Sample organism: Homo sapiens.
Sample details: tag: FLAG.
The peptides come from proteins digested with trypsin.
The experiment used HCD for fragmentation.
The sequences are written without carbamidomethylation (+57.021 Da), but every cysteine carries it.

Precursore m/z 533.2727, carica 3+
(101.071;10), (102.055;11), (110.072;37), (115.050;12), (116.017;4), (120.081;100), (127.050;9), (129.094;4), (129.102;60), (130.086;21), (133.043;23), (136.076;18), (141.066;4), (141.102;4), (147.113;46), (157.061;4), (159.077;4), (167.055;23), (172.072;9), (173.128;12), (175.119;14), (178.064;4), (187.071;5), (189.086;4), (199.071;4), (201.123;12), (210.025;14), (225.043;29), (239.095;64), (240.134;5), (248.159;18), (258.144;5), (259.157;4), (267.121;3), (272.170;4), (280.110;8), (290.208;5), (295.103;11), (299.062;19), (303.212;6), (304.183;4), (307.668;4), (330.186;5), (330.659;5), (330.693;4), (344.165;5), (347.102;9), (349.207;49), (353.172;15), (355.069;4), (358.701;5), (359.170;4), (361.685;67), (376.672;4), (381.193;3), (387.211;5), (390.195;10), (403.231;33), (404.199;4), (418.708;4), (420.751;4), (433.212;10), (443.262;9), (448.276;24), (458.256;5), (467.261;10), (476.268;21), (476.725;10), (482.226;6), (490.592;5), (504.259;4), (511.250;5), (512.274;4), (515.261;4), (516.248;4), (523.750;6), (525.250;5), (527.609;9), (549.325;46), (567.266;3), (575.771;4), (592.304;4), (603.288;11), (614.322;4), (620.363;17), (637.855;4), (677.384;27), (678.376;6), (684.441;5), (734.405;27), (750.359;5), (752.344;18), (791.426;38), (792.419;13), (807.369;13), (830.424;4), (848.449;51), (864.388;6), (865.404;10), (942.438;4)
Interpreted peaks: 102.055 -> Imm-E, 115.050 -> int. GG, 120.081 -> Imm-F, 129.102 -> b(2)++, 130.086 -> y(1)-NH3, 133.043 -> Imm-C(cam), 147.113 -> y(1), 159.077 -> int. GE-CO, 172.072 -> int. GGG, 173.128 -> int. TV-CO, 187.071 -> int. GE, 201.123 -> int. TV, 248.159 -> y(2), 330.186 -> y(7)-H2O++, 347.102 -> int. GEC, 349.207 -> y(3), 358.701 -> y(8)-H2O++, 387.211 -> y(9)-H2O++, 404.199 -> b(7)++, 443.262 -> b(4), 448.276 -> y(4), 525.250 -> b(11)++, 549.325 -> y(5), 575.771 -> b(12)++, 603.288 -> b(5), 620.363 -> y(6), 677.384 -> y(7), 734.405 -> y(8), 750.359 -> b(6), 791.426 -> y(9), 848.449 -> y(10)
Leading candidate: KKGECFGGGGATVTTK
Certainty: 99%
Mods: only the fixed ones | Elemental formula: C67H112N20O23S | Theoretical neutral mass: 1596.7930 Da | Share of listed intensity explained: 50% | Cleavages seen: 13 of 15 | Source protein: ATP-dependent DNA helicase Q4 (RECQL4, O94761) | Position in protein: 385-400 | Taxon: Homo sapiens